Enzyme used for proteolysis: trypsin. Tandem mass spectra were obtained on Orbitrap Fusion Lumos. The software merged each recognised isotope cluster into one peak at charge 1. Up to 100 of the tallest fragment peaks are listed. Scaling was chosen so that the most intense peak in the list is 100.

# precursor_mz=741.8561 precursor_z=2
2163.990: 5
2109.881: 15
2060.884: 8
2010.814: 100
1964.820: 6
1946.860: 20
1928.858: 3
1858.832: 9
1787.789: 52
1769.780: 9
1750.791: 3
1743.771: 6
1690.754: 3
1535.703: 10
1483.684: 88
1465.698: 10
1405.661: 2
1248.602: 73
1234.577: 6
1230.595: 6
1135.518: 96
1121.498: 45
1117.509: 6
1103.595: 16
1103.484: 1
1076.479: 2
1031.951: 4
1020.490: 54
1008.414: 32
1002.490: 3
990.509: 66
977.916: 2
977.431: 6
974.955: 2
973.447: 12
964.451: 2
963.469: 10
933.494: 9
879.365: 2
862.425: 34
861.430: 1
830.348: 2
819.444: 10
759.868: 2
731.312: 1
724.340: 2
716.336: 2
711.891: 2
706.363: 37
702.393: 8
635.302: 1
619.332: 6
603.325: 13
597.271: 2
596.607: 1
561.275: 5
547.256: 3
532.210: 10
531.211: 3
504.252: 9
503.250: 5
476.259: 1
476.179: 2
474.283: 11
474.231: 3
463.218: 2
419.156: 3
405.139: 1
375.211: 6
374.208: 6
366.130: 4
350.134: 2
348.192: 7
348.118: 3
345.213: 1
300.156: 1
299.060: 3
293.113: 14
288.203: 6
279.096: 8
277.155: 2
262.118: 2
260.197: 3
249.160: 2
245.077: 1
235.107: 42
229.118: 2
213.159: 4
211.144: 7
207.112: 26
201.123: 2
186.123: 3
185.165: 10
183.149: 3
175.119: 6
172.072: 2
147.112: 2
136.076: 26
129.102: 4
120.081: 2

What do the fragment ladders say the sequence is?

From precursor m/z 741.8561 and charge 2+, the neutral mass comes to 1481.698 Da.

y ladder as read from the C-terminus, with water plus a proton (19.018) as the base:
y1 175.119: +156.101 = R
y2 288.203: +113.084 = L/I
y3 474.283: +186.080 = W
y4 603.325: +129.042 = E
y5 702.393: +99.068 = V
y6 862.425: +160.032 = C(+57.02)
y7 963.469: +101.044 = T
y8 1020.490: +57.021 = G
y9 1135.518: +115.028 = D
y10 1248.602: +113.084 = L/I
Spacing between the final y ion and MH+: 234.10 = possibly A + Y, or F + S, or H + P

b series read N-terminus first; origin at a proton (1.007):
b2 235.107: +234.100 = possibly A + Y, or F + S, or H + P
b3 348.192: +113.085 = L/I
b4 463.218: +115.026 = D

Together the steps give <gap 234.100>LDGTC[Carbamidomethyl]VEWLR, with each open stretch written as its mass. L stands for leucine or isoleucine, which have the same mass.

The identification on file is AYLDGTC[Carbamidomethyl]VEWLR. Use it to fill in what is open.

AY accounts for the 234.100 gap (calc. 234.100).
Its calculated mass is 1481.697 Da, and the precursor gives 1481.698.

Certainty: 99%
Fragment assignments:
136.08 immonium Y
175.12 y1
207.11 a2
235.11 b2
288.20 y2
348.19 b3
463.22 b4
474.28 y3
603.33 y4
702.39 y5
862.43 y6
963.47 y7
1002.49 y8-H2O
1020.49 y8
1117.51 y9-H2O
1135.52 y9
1230.60 y10-H2O
1248.60 y10